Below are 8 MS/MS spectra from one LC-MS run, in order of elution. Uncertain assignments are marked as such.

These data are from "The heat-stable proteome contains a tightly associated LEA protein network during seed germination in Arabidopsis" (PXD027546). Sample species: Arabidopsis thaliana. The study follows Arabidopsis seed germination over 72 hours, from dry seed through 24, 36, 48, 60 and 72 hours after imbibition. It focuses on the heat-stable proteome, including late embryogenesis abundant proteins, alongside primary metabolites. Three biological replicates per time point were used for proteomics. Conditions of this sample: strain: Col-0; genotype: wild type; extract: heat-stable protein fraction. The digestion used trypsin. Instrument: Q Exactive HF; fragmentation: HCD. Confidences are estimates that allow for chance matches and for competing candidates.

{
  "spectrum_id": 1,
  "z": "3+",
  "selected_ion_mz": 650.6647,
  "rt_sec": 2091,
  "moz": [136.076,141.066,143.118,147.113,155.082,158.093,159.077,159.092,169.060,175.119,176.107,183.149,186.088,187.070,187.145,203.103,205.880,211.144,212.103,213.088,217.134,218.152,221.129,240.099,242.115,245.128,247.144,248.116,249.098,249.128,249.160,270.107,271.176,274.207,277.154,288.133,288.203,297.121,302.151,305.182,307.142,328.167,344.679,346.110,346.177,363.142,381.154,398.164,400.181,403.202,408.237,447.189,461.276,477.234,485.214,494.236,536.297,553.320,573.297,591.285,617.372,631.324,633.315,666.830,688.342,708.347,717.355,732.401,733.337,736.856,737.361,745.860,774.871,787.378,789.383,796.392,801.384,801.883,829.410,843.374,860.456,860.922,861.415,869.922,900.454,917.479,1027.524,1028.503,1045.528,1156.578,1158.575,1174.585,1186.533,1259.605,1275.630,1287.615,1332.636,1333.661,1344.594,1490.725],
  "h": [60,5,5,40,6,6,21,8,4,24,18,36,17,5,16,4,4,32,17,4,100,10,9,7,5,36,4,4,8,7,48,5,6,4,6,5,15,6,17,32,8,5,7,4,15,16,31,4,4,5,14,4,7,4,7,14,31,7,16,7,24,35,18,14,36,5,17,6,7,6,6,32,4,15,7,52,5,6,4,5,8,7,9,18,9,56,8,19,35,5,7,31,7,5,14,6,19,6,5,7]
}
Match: LPFTGTGTEQGQDRGVSAK as its M+1 isotope
Assignment confidence: 99%
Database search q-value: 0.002
What each peak is: 917.479 y9 | 796.392 y16 2+ | 147.113 y1 | 183.149 a2 | 1045.528 y10 | 305.182 y3 | 211.144 b2 | 745.860 y15 2+ | 1174.585 y11 | 617.372 y6 | 1332.636 y13 | 1028.503 y10-NH3 | 869.922 y17 2+ | 717.355 y14 2+ | 346.177 PFT internal | 787.378 y16-H2O 2+ | 1275.630 y12 | 666.830 y13 2+ | 218.152 y2 | 861.415 y17-NH3 2+ | 900.454 y9-NH3 | 1027.524 y10-H2O | 860.456 y8 | 1490.725 y15 | 860.922 y17-H2O 2+ | 461.276 y5 | 732.401 y7 | 737.361 y15-NH3 2+ | 736.856 y15-H2O 2+ | 1156.578 y11-H2O | 708.347 y14-H2O 2+ | 328.167 PFT-H2O internal

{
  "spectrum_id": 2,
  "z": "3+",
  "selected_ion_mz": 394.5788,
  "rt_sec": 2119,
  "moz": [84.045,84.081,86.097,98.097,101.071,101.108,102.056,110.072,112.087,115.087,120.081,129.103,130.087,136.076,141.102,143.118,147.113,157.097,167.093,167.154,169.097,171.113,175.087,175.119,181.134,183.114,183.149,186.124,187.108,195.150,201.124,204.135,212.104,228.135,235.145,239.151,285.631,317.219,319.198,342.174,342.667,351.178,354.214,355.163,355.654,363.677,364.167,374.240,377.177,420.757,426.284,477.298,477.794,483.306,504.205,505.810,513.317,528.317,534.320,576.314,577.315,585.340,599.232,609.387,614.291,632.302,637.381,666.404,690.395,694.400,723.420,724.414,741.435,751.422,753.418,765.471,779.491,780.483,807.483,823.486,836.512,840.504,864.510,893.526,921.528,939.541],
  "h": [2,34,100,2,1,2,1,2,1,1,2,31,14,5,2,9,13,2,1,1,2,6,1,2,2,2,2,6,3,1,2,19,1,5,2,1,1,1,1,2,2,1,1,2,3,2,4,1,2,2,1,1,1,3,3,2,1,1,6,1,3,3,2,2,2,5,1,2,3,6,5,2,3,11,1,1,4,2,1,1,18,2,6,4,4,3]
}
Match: LGGLVRGPGGLGK as its M+1 isotope
Assignment confidence: 99%
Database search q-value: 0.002
What each peak is: 86.097 L/I immonium | 84.081 K-NH3 immonium | 129.103 y1-H2O | 204.135 y2 | 836.512 a10 | 130.087 y1-NH3 | 147.113 y1 | 143.118 a2 | 534.320 y12 2+ | 186.124 y2-H2O | 864.510 b10 | 171.113 b2 | 228.135 b3 | 779.491 a9 | 187.108 y2-NH3 | 585.340 y7 | 741.435 y8 | 724.414 y8-NH3 | 840.504 y9 | 101.108 K immonium | 420.757 y9 2+ | 505.810 y11 2+ | 807.483 b9 | 317.219 y3 | 823.486 y9-NH3 | 112.087 R-NH3 immonium | 374.240 y4 | 212.104 GPG internal | 426.284 GLVR internal | 528.317 y6 | 477.298 y10 2+

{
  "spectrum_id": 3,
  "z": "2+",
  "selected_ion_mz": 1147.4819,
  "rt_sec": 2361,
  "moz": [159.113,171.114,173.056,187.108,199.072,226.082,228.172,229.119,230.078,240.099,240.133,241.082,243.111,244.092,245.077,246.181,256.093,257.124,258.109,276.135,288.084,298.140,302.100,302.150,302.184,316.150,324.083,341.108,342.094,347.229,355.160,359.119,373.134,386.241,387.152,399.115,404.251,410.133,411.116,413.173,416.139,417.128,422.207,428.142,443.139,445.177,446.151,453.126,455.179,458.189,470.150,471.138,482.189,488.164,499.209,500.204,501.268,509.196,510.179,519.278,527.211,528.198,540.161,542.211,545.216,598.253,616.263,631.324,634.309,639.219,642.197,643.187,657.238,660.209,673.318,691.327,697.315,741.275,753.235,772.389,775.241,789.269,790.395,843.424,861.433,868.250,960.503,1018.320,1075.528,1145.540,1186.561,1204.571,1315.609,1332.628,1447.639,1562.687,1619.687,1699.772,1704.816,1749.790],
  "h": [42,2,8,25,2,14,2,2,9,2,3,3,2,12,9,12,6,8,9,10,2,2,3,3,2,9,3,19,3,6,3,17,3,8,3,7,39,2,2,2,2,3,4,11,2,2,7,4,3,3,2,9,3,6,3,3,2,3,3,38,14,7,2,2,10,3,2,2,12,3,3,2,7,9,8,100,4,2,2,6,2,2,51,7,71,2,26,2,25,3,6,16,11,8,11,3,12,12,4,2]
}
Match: SVENDEGDDQEDVAVGDDGTVK as its M+1 isotope
Assignment confidence: 99%
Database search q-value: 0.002
What each peak is: 691.327 y7 | 861.433 y9 | 790.395 y8 | 159.113 a2 | 404.251 y4 | 519.278 y5 | 960.503 y10 | 187.108 b2 | 1075.528 y11 | 341.108 END-H2O internal | 359.119 END internal | 1204.571 y12 | 226.082 EN-H2O internal | 527.211 b5-H2O | 634.309 y6 | 246.181 y2 | 244.092 EN internal | 1315.609 y13-NH3 | 545.216 b5 | 316.150 b3 | 258.109 QE internal | 230.078 ND internal | 245.077 DE internal | 1332.628 y13 | 673.318 y7-H2O | 173.056 GD internal | 386.241 y4-H2O | 843.424 y9-H2O | 528.198 b5-NH3 | 657.238 b6-NH3 | 488.164 ENDE internal | 1186.561 y12-H2O | 347.229 y3 | 772.389 y8-H2O | 1562.687 y15 | 373.134 DQE internal | 302.100 DEG internal | 387.152 VGDD internal | 458.189 VEND internal | 417.128 DEGD internal | 228.172 y2-H2O | 501.268 y5-H2O | 298.140 b3-H2O | 229.119 VE internal | 240.099 QE-H2O internal | 416.139 NDEG internal | 171.114 VA internal | 288.084 GDD internal

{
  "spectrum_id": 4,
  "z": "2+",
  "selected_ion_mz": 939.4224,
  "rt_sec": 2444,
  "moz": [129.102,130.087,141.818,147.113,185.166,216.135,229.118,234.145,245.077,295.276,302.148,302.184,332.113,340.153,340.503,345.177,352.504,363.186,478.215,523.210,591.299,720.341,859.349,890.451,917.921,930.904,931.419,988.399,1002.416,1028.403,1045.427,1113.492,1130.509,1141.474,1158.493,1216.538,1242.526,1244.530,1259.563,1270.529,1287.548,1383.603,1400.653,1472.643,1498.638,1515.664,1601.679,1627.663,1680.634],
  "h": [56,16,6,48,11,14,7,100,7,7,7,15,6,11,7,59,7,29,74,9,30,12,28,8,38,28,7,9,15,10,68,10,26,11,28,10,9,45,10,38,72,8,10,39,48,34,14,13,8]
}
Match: [Carbamyl]-SGGERAEEEGIEIDESK
Assignment confidence: 75%
Alternatives: other (confidence 25%)
What each peak is: 234.145 y2 | 478.215 y4 | 1287.548 b12 | 1045.427 b10 | 345.177 y3-H2O | 129.102 y1-H2O | 1498.638 b14-NH3 | 147.113 y1 | 1270.529 b12-NH3 | 1515.664 b14 | 591.299 y5 | 363.186 y3 | 1158.493 b11 | 859.349 b8 | 930.904 parent-NH3 2+ | 1130.509 y10-H2O | 130.087 y1-NH3 | 216.135 y2-H2O | 1627.663 b15-NH3 | 720.341 y6 | 1141.474 b11-NH3 | 1400.653 b13 | 1028.403 b10-NH3 | 1259.563 y11-H2O | 988.399 b9 | 523.210 b10 2+ | 1383.603 b13-NH3 | 890.451 y8 | 245.077 DE internal | 229.118 ID internal

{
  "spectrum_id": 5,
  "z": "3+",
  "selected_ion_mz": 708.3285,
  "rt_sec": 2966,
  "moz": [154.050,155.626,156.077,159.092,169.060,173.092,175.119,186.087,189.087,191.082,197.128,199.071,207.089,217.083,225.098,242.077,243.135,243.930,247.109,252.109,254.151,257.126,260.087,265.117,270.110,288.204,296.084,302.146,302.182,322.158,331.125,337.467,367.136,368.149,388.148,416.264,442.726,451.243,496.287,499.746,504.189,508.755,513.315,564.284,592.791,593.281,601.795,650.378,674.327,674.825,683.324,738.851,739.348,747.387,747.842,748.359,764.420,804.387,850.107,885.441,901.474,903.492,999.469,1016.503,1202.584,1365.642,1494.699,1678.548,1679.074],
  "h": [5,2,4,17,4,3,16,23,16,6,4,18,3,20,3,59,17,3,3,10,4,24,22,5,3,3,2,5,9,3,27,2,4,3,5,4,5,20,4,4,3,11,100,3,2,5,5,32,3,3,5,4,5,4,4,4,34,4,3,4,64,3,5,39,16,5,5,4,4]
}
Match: [Carbamyl]-SEAGQIEYWDHNHPQLR
Assignment confidence: 90%
Mass error: +0.9 ppm
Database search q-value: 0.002
What each peak is: 513.315 y4 | 901.474 y7 | 242.077 b2-H2O | 1016.503 y8 | 764.420 y6 | 650.378 y5 | 331.125 b3 | 257.126 AGQ internal | 186.087 GQ internal | 260.087 b2 | 451.243 y7 2+ | 159.092 W immonium | 243.135 IE internal | 1202.584 y9 | 175.119 y1 | 508.755 y8 2+ | 252.109 HN internal | 1494.699 y11 | 601.795 y9 2+ | 683.324 y10 2+ | 388.148 b4 | 999.469 y8-NH3 | 739.348 y11-NH3 2+ | 1365.642 y10 | 442.726 y7-NH3 2+ | 593.281 y9-NH3 2+ | 496.287 y4-NH3 | 416.264 y3 | 747.387 y6-NH3 | 738.851 y11-H2O 2+ | 747.842 y11 2+ | 804.387 y12 2+ | 499.746 y8-H2O 2+ | 367.136 DHN internal | 674.825 y10-NH3 2+ | 288.204 y2 | 674.327 y10-H2O 2+ | 592.791 y9-H2O 2+

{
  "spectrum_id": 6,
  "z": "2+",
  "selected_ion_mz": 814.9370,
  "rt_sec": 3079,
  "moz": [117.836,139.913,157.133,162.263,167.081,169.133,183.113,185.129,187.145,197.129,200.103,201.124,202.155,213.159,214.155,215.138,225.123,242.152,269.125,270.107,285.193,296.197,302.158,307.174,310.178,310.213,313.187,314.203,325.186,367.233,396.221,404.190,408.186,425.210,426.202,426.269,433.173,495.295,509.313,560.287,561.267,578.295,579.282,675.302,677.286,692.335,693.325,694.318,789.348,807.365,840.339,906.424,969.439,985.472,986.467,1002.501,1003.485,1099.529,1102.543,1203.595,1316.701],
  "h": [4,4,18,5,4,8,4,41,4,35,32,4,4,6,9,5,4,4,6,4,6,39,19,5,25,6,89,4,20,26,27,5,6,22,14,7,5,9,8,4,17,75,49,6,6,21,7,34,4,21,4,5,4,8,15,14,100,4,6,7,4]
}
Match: LAQITVPVN[Deamidated]NPGNYK
Assignment confidence: 65%
Alternatives: LAQITVPVNN[Deamidated]PGNYK (confidence 25%); LAQITVPVNNPGN[Deamidated]YK (confidence 5%)
Localization is not certain.
What each peak is for the first candidate: 1003.485 y9 | 313.187 b3 | 578.295 y5 | 185.129 b2 | 296.197 VPV internal | 197.129 VP internal | 200.103 AQ internal | 310.178 y2 | 692.335 y6 | 807.365 y7 | 157.133 a2 | 561.267 y5-NH3 | 986.467 y9-NH3 | 426.202 PVN[Deamidated]N internal | 214.155 QI-CO internal | 509.313 b5-H2O | 169.133 VP-CO internal | 426.269 b4 | 1203.595 y11 | 269.125 NPG internal | 1102.543 y10 | 285.193 a3 | 675.302 y6-NH3 | 906.424 y8 | 404.190 y7 2+ | 215.138 IT internal | 183.113 TV-H2O internal | 201.124 TV internal | 242.152 QI internal | 1316.701 y12 | 187.145 IT-CO internal

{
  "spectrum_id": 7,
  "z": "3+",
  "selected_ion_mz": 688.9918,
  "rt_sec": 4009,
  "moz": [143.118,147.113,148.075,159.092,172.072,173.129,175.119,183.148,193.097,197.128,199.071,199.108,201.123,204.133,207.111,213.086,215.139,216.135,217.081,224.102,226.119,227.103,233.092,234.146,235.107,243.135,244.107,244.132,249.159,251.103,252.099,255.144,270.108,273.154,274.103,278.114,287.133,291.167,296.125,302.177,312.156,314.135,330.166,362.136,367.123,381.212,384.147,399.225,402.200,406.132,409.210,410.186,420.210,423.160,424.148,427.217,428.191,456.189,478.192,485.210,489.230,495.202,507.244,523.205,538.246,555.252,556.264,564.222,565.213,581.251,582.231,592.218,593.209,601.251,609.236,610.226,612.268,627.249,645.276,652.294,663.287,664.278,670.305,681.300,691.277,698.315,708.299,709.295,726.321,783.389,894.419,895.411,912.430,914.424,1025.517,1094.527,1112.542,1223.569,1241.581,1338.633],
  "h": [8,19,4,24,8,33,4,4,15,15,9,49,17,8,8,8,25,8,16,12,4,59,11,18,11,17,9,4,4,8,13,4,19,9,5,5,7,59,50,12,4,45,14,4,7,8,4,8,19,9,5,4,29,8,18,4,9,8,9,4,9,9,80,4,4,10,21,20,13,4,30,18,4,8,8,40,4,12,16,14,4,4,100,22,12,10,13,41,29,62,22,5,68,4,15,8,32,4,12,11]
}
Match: NGPDGWVPESIEIYSEGSK as its M+1 isotope
Assignment confidence: 99%
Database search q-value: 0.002
What each peak is: 670.305 y6 | 507.244 y5 | 912.430 y8 | 783.389 y7 | 227.103 PE internal | 291.167 y3 | 296.125 PES-H2O internal | 199.108 PE-CO internal | 314.135 PES internal | 709.295 b7-NH3 | 610.226 b6-NH3 | 173.129 SI-CO internal | 1112.542 y10 | 420.210 y4 | 726.321 b7 | 215.139 IE-CO internal | 159.092 W immonium | 894.419 y8-H2O | 556.264 PESIE internal | 147.113 y1 | 402.200 y4-H2O | 270.108 GPD internal | 234.146 y2 | 424.148 b5-NH3 | 243.135 IE internal | 201.123 SI internal | 217.081 ES internal | 1025.517 y9 | 197.128 VP internal | 330.166 ESI internal | 652.294 y6-H2O | 252.099 b3-NH3 | 627.249 b6 | 1241.581 y11 | 1338.633 y12 | 233.092 YS-H2O internal | 489.230 y5-H2O | 273.154 y3-H2O | 244.107 GW internal | 199.071 ES-H2O internal | 213.086 PD internal | 216.135 y2-H2O | 456.189 PDGW internal | 251.103 YS internal | 423.160 b5-H2O | 609.236 b6-H2O | 1094.527 y10-H2O | 172.072 b2 | 367.123 b4-NH3 | 895.411 y8-NH3 | 274.103 SEG internal | 312.156 ESI-H2O internal | 1223.569 y11-H2O | 427.217 PESI internal | 384.147 b4

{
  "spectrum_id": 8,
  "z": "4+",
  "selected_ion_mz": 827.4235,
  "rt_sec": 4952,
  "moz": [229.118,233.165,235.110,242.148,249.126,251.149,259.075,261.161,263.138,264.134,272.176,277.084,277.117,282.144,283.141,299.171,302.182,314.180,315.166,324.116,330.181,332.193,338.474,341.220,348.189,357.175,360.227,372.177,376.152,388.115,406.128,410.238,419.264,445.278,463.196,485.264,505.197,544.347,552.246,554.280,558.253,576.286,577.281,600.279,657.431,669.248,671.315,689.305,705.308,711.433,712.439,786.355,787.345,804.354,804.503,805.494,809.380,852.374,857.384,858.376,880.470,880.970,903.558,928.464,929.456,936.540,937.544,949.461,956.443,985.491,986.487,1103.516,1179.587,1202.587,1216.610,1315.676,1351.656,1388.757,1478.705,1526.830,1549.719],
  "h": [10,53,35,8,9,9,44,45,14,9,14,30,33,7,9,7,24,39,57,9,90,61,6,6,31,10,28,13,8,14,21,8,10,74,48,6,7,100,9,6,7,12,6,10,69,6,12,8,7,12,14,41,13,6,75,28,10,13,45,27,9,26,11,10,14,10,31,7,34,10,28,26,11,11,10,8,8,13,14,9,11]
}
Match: FSLVEM[Oxidation]EPTTFFVPHHLDADAVFIVLQGK as its M+3 isotope
Assignment confidence: 90%
What each peak is: 544.347 y5 | 330.181 b3-H2O | 804.503 y7 | 445.278 y4 | 657.431 y6 | 332.193 y3 | 315.166 y3-NH3 | 235.110 b2 | 348.189 b3 | 360.227 VFI internal | 986.487 b9-CH4SO | 880.970 y16 2+ isotope | 406.128 EM[Oxidation]E internal | 388.115 EM[Oxidation]E-H2O internal | 372.177 PHH internal | 1388.757 y13 | 852.374 b7 | 903.558 y8 | 357.175 ADAV internal | 880.470 y16 2+ | 376.152 VEM[Oxidation] internal | 299.171 LQG internal | 505.197 VEM[Oxidation]E internal | 949.461 b16-H2O 2+ | 485.264 PHHL internal | 341.220 VLQ internal